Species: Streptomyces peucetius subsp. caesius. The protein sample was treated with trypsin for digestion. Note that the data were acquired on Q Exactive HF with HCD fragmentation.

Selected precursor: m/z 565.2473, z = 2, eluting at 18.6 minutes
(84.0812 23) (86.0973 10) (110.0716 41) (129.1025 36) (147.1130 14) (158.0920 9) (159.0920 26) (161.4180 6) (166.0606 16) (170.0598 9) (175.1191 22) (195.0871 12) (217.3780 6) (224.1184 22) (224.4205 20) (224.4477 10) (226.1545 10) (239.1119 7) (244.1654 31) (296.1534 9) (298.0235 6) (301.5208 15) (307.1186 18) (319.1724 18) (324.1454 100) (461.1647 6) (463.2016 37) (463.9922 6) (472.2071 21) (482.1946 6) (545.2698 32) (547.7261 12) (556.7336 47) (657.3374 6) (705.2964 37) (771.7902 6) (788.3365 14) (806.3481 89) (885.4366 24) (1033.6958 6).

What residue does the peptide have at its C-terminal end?
Arginine [R].

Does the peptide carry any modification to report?
Reportable modification: yes; carbamidomethylation on C4.

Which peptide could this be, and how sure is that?
1) WHTC[+57.0215]PESGR | 99%

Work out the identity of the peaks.
175.1191 = y1 | 319.1724 = y3 | 545.2698 = y5 | 705.2964 = y6 | 806.3481 = y7 | 472.2071 = y8++ | 324.1454 = b2 | 158.0920 = y1-NH3 | 788.3365 = y7-H2O | 463.2016 = y8-H2O++ | 296.1534 = a2 | 556.7336 = prec-NH3++ | 239.1119 = HT internal | 110.0716 = imm. H | 159.0920 = imm. W

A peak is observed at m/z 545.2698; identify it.
The signal at m/z 545.2698 corresponds to y5, namely the last 5 residues (PESGR), charge 1+.

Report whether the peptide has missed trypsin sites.
No missed cleavages.

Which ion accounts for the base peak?
Assignment for m/z 324.1454: b2, i.e. the first 2 residues (WH), charge 1+.

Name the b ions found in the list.
b2.